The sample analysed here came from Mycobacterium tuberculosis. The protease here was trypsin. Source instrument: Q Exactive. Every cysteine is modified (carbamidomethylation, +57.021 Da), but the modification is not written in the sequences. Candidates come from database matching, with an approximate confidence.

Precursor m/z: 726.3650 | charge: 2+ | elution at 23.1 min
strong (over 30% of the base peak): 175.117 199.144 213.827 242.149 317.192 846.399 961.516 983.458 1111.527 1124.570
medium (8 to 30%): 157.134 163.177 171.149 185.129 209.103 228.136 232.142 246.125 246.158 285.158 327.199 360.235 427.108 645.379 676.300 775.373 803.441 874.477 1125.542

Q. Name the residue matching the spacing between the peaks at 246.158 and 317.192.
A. Observed difference: 71.034. Matching residue: alanine (A). Residue mass: 71.037.

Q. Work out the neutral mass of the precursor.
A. From (m/z − 1.00728) × 2 we get 1450.715 Da.

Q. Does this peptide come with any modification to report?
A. No, none.

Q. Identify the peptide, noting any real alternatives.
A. ALGVGAHAVDEDAAR (high, 99%)

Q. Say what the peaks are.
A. a(2) = 157.134, y(1) = 175.117, b(2) = 185.129, int AH = 209.103, int VGA = 228.136, b(3) = 242.149, y(2) = 246.158, int GVGA = 285.158, y(3) = 317.192, y(6) = 676.300, y(7) = 775.373, y(8) = 846.399, y(9) = 983.458, y(11) = 1111.527

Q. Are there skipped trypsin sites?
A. None.

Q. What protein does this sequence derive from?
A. Short-chain dehydrogenase/reductase (fabG_5, A0A0U0SS07), residues 91 to 105.